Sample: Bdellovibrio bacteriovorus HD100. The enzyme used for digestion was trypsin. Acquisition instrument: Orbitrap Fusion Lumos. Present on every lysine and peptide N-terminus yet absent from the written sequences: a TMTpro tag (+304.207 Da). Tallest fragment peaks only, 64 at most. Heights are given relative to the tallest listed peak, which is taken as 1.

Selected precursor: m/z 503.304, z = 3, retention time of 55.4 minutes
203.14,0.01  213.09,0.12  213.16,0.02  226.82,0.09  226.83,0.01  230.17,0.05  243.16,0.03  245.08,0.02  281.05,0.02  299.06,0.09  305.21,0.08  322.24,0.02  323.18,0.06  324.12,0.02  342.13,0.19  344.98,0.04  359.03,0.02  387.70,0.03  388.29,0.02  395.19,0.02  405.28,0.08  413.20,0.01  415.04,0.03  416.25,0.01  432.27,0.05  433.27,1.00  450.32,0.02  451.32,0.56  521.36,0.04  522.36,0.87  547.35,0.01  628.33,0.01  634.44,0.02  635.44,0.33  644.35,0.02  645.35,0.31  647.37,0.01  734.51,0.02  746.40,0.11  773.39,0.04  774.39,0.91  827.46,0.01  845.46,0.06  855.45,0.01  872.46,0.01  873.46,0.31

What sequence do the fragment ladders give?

Charge 3+ and m/z 503.304 put the neutral mass of the precursor at 1506.890 Da.

y series, reading in from the C-terminus, initial value water plus a proton (19.018):
y1 451.32: +432.30 = K(+304.21)
y2 522.36: +71.04 = A
y3 635.44: +113.08 = L/I
y4 734.51: +99.07 = V
Step from the final y ion to the whole peptide (MH+): 773.39 = a stretch that the mass alone does not identify

The b ions, taken from the N-terminus, build up from a proton (1.007):
b1 433.27: +432.26 = Q with the terminal +304.21
b3 645.35: +212.08 = possibly D + P
b4 774.39: +129.04 = E
b5 873.46: +99.07 = V
Step from the final b ion to the whole peptide (MH+ - H2O): 616.43 = a stretch that the mass alone does not identify

From these steps alone: Q[212.08]EVLAK. Leu and Ile weigh the same, so both are written L.

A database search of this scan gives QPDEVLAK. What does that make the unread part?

212.08 Da is PD, whose residues add up to 212.080.
Total: 1506.890 Da calculated, 1506.890 Da from the precursor.

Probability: 99%
Peaks accounted for: 433.27 [b1+]; 774.39 [b4+]; 522.36 [y2+]; 451.32 [y1+]; 635.44 [y3+]; 645.35 [b3+]; 873.46 [b5+]; 342.13 [PDE internal]; 213.09 [PD internal]; 746.40 [a4+]; 405.28 [a1+]; 305.21 [intact tag]; 845.46 [a5+]; 734.51 [y4+]; 324.12 [PDE-H2O internal]; 213.16 [VL internal]; 245.08 [DE internal]; 855.45 [b5-H2O+]; 628.33 [b3-NH3+]